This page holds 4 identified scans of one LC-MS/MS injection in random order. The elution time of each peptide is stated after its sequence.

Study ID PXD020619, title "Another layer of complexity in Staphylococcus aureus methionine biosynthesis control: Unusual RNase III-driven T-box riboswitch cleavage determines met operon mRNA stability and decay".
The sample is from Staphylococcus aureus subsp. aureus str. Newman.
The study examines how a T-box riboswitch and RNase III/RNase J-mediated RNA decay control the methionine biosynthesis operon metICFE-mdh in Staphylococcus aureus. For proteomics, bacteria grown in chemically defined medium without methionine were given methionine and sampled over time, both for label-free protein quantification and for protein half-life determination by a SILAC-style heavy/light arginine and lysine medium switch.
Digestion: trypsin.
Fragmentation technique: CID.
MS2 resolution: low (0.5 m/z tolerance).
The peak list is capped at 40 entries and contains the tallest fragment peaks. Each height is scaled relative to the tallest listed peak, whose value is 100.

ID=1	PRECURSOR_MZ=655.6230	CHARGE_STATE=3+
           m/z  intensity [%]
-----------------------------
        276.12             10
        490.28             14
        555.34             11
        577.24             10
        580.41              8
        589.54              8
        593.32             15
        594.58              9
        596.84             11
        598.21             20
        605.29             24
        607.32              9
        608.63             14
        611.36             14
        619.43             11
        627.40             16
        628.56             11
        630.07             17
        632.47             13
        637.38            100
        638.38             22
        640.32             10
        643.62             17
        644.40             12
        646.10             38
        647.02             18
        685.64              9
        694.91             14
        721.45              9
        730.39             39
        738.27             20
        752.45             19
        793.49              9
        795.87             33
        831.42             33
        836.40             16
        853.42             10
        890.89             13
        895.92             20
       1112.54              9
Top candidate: SSEAMAEDKYTFDVDTR
How sure: very strong, 99%
Other contenders: -
Fragment ions:
490.28,y4
605.29,y5
752.45,y6
853.42,y7
694.91,y11^2+
730.39,y12^2+
795.87,y13^2+
831.42,y14^2+
577.24,b6
1112.54,b10
607.32,b11^2+
738.27,b13^2+
276.12,y2 or a3
836.40,y7-NH3 or b15-H2O^2+
895.92,y15^2+ or b16^2+
RT: 71.7 min

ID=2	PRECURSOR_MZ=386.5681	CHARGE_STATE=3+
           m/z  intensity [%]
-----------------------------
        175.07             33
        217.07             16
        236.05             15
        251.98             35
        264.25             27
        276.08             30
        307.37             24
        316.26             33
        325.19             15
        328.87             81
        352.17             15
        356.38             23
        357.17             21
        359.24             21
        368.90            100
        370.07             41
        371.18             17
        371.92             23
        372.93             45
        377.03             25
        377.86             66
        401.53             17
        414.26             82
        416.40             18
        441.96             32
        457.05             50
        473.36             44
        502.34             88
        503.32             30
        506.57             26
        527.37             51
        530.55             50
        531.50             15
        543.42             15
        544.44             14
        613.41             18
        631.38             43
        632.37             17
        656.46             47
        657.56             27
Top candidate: RTVGLELLEK
How sure: very strong, 99%
Other contenders: -
Fragment ions:
276.08,y2
502.34,y4
631.38,y5
316.26,y5^2+
372.93,y6^2+
401.53,y7^2+
414.26,b4
527.37,b5
264.25,b5^2+
656.46,b6
328.87,b6^2+
441.96,b8^2+
506.57,b9^2+
613.41,y5-H2O
307.37,y5-H2O^2+
503.32,y4 13C
632.37,y5 13C
RT: 65.5 min

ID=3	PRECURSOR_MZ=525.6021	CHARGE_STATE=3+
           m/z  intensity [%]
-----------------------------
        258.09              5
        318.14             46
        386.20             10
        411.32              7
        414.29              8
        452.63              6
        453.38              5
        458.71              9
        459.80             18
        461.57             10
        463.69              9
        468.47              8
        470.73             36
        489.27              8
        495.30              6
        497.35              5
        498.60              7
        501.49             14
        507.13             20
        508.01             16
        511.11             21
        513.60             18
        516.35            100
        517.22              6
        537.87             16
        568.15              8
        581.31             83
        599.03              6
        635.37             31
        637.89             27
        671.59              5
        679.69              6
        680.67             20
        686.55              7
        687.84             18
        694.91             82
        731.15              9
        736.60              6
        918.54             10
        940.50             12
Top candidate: GENISRPSVPESFR
How sure: very strong, 99%
Other contenders: -
Fragment ions:
635.37,y5
318.14,y5^2+
411.32,y7^2+
918.54,y8
459.80,y8^2+
537.87,y9^2+
581.31,y10^2+
637.89,y11^2+
694.91,y12^2+
463.69,y12^3+
414.29,b4
940.50,b9
470.73,b9^2+
386.20,a4
RT: 54.2 min

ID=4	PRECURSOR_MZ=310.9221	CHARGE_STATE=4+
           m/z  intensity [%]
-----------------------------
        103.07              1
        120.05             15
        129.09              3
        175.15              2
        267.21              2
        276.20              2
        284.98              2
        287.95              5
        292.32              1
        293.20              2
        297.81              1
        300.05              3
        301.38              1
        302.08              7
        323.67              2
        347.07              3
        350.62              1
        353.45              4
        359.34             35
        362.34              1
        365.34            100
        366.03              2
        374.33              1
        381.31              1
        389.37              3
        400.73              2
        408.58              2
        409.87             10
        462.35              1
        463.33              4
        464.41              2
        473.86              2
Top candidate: FFKGDKETLR
How sure: very strong, 99%
Other contenders: -
Fragment ions:
175.15,y1
389.37,y3
409.87,y7^2+
365.34,y9^3+
359.34,y9-H2O^3+
463.33,b4-NH3
120.05,Imm-F
RT: 29.7 min